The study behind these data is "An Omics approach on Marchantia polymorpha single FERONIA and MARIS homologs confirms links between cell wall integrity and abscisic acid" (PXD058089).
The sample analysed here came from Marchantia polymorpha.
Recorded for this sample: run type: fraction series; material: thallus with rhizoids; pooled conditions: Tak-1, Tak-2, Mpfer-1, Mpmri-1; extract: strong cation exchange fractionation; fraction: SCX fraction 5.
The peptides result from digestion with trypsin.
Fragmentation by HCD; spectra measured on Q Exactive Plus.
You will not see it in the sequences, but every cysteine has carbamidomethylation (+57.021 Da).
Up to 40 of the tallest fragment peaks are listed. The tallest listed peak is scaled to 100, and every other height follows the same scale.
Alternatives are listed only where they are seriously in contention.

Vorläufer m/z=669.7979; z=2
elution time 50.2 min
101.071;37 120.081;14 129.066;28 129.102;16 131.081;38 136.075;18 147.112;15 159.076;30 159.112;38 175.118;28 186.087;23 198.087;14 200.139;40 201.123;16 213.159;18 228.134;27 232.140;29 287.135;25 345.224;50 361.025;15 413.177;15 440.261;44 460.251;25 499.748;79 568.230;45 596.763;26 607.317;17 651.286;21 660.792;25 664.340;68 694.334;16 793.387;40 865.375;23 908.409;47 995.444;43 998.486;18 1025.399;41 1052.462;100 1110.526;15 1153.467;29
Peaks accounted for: y1 +R at 175.118; y2 +G at 232.140; y3 +L at 345.224; y4 +D at 460.251; y5 +F at 607.317; y6 +G at 664.340; y7 +E at 793.387; y8 +D at 908.409; y9 +S at 995.444; y10 +G at 1052.462; b2 +GA at 129.066; b3 +G at 186.087; b4 +T at 287.135; y12-H2O^2+ at 596.763; b6-H2O at 413.177; a2 at 101.071; precursor-H2O^2+ at 660.792; internal-GT-CO at 131.081; internal-GT at 159.076; immonium F at 120.081
Proposed peptide: GAGTGSDEGFDLGR, 99%
Modifications: none
Formula: C54H83N17O23
Calculated monoisotopic mass: 1337.5848 Da
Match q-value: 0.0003
Order not shown by the fragments: G1-A2